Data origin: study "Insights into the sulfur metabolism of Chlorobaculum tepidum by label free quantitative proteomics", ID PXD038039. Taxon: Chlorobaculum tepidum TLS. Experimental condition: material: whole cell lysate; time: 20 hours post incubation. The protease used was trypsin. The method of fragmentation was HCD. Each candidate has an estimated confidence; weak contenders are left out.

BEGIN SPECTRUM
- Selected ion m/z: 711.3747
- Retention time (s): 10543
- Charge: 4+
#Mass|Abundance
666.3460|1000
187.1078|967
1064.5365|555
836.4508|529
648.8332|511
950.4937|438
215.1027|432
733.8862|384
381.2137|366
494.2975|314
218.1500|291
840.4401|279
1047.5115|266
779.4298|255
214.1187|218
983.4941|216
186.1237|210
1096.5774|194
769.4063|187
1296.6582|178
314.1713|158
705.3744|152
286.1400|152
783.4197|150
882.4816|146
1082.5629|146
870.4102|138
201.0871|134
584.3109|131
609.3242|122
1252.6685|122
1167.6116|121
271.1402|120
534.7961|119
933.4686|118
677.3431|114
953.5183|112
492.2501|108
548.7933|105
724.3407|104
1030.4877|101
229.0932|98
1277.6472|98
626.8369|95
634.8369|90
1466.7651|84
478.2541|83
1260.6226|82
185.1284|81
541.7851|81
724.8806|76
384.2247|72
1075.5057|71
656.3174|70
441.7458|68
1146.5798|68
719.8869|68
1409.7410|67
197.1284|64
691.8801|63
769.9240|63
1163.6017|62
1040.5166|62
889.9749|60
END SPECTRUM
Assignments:
ion	m/z
int(AL)	185.1284
int(VN-CO)	186.1237
a(2)	187.1078
int(AE)	201.0871
int(VN)	214.1187
b(2)	215.1027
y(2)	218.1500
int(NN)	229.0932
int(GVN)	271.1402
int(LGD)	286.1400
int(LAE)	314.1713
y(3)	381.2137
int(LGVN)	384.2247
b(9) 2+	492.2501
y(4)	494.2975
b(10) 2+	548.7933
b(11) 2+	584.3109
y(5)	609.3242
b(12) 2+	648.8332
y(6)	666.3460
b(13) 2+	705.3744
b(6)-H2O	724.3407
b(14)-H2O 2+	724.8806
b(14) 2+	733.8862
y(7)	779.4298
b(15) 2+	783.4197
y(8)	836.4508
b(16) 2+	840.4401
b(8)	870.4102
b(17) 2+	889.9749
y(9)-NH3	933.4686
y(9)	950.4937
b(9)	983.4941
y(10)-NH3	1047.5115
y(10)	1064.5365
b(10)	1096.5774
y(11)-NH3	1146.5798
y(11)	1163.6017
b(11)	1167.6116
y(12)-NH3	1260.6226
y(12)	1277.6472
b(12)	1296.6582
b(13)	1409.7410
b(14)	1466.7651
Peptide candidates:
- DVFDKHGALLAELGVNVNNGLGDLYAK: 0.99
Elemental formula: C127H200N34O40
Monoisotopic mass: 2841.4661 Da
Error: +1.3 ppm
Bonds covered: 19 of 26
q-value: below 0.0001
Protein match: Isocitrate dehydrogenase [NADP] (icd, Q8KFH5)
Residues whose order the peaks leave open: D1-V2, F3-A8, A26-K27